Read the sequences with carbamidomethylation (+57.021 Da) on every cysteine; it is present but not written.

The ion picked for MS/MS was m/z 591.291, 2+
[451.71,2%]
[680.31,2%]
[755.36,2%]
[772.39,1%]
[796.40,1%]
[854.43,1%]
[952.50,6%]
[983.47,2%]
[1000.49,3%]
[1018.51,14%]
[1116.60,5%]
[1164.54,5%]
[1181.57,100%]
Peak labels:
mz,ion
680.31,y5-NH3
755.36,b6-NH3
772.39,b6
796.40,y6
854.43,b7-NH3
952.50,y7
983.47,b8-NH3
1000.49,b8
1181.57,p
Proposed sequence: NDRVMRVEY
Conf.: fairly confident, 90%
Monoisotopic mass: 1180.5659 Da
Cleavages seen: 4 of 8
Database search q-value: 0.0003

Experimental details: The sample: organism: Homo sapiens infected with Mycobacterium bovis BCG; strain: THP-1; material: macrophage-like cells (PMA-differentiated); treatment: infection with BCG-GFP; extract: HLA class I-bound peptides (W6/32 immunoprecipitation); fraction: pooled odd HPLC fractions. No protease was added before measurement. Data were collected on Orbitrap Fusion Lumos.